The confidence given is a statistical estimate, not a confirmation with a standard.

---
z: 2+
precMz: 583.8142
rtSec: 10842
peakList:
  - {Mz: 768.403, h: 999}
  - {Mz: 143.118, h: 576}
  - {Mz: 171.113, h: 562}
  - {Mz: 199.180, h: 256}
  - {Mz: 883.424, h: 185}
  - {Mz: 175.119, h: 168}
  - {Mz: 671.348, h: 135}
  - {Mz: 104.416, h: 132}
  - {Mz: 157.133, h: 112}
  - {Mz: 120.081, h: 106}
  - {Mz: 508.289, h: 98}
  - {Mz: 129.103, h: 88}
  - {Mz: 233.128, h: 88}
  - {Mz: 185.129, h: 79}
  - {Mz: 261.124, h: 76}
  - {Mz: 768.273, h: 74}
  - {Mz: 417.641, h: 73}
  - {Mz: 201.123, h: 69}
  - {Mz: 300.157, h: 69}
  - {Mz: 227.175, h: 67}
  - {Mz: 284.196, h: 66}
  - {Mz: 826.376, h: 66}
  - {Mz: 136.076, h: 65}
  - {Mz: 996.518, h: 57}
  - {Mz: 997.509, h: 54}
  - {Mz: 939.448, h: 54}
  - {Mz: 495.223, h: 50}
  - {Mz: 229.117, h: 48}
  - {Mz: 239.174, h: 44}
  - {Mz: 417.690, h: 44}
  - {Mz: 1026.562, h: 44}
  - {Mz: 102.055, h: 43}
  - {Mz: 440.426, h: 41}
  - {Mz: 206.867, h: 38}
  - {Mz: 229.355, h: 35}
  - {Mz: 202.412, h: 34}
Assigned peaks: y_6 at 768.403, a_2 at 143.118, b_2 at 171.113, y_7 at 883.424, y_1 at 175.119, y_5 at 671.348, int(AL-CO) at 157.133, imm. F at 120.081, y_4 at 508.289, int(PY-CO) at 233.128, int(AL) at 185.129, int(PY) at 261.124, int(LD-CO) at 201.123, int(ALD) at 300.157, b_3 at 284.196, imm. Y at 136.076, y_8 at 996.518, int(PYSF) at 495.223, int(LD) at 229.117
Candidate sequences:
#1 VALDPYSFVR (0.99)
Chemical formula: C55H83N13O15
Calculated mass: 1165.6132 Da
Explained intensity: 75%
Backbone bonds with an ion: 6 of 9
Precursor neutral mass: 1165.614 Da

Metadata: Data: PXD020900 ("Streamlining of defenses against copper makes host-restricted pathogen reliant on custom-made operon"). In terms of species, the sample is from Bordetella bronchiseptica. Experimental condition: material: cells; medium: Stainer-Scholte medium. Protease: trypsin. Instrument: Q Exactive.